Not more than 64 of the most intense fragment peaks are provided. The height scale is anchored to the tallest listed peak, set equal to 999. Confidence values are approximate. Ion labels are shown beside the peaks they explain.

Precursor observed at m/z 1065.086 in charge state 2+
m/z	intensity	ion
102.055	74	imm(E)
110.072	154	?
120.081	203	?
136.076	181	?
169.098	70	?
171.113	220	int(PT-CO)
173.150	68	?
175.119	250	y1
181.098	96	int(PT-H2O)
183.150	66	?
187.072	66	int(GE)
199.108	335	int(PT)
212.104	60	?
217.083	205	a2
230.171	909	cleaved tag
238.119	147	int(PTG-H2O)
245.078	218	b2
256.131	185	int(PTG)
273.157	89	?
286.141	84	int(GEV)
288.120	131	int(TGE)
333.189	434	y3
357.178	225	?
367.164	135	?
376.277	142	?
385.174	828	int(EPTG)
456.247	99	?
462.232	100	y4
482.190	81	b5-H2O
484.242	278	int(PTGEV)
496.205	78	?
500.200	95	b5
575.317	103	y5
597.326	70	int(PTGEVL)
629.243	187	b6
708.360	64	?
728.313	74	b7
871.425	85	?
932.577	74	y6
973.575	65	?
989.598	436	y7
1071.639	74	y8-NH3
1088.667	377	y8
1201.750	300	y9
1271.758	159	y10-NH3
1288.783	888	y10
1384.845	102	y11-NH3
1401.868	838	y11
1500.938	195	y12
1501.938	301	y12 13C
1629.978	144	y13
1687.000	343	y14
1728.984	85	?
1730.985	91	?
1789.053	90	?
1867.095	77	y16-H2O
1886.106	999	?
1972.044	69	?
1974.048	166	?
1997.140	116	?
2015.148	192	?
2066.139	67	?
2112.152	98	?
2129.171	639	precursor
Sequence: DEPTGEVLSLVGK(tmt)LEGTR (99%)
Modifications: a TMT 6/10/11-plex tag on K13; Chemical formula: C89[13C]4H158N23[15N]O32; Calculated mass: 2128.1579 Da; Bond coverage: 14 of 17; Species: Homo sapiens

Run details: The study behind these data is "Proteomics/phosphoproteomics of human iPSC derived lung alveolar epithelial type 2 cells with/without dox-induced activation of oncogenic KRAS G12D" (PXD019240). Taxonomy: Homo sapiens. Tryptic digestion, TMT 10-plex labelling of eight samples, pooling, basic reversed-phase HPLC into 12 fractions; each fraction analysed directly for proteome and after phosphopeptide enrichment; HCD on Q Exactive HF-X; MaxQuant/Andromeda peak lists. Proteins were subjected to digestion with trypsin. Acquired on Q Exactive HF-X. The software merged each recognised isotope cluster into one peak at charge 1.